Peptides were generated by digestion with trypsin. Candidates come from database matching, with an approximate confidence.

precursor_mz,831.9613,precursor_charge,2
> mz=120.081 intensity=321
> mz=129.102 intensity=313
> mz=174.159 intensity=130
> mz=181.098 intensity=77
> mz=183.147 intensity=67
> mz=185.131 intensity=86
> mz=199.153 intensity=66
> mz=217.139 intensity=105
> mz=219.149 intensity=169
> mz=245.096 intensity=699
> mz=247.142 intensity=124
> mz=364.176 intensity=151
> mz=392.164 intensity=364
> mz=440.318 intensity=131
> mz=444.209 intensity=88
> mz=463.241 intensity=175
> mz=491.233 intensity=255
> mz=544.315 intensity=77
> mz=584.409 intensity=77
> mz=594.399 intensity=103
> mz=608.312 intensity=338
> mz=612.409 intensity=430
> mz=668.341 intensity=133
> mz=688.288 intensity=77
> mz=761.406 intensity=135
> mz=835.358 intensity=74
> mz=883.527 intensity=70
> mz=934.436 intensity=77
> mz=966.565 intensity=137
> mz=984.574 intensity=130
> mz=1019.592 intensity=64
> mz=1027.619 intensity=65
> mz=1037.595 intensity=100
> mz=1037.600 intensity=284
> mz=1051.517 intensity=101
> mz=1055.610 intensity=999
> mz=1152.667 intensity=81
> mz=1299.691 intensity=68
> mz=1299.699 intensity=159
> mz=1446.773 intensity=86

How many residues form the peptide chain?
It contains 16 residues.

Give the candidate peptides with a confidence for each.
KVVITAPSSTAPM[+15.9949]FVV
Probability correct: 0.95

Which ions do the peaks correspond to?
1055.610 → b(11)+
245.096 → internal-PM[+15.9949]
612.409 → b(6)+
392.164 → internal-PM[+15.9949]F
608.312 → y(5)+
120.081 → imm. F
1037.600 → b(11)-H2O+
491.233 → internal-PM[+15.9949]FV
219.149 → internal-FV-CO
1299.699 → b(13)+
966.565 → b(10)-H2O+
984.574 → b(10)+
247.142 → internal-FV
594.399 → b(6)-H2O+
1051.517 → y(10)+
444.209 → internal-PSSTA
1446.773 → b(14)+
1152.667 → b(12)+
544.315 → y(5)-CH4SO+
883.527 → b(9)+
1027.619 → a(11)+

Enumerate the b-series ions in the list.
b6, b9, b10, b11, b12, b13 and b14.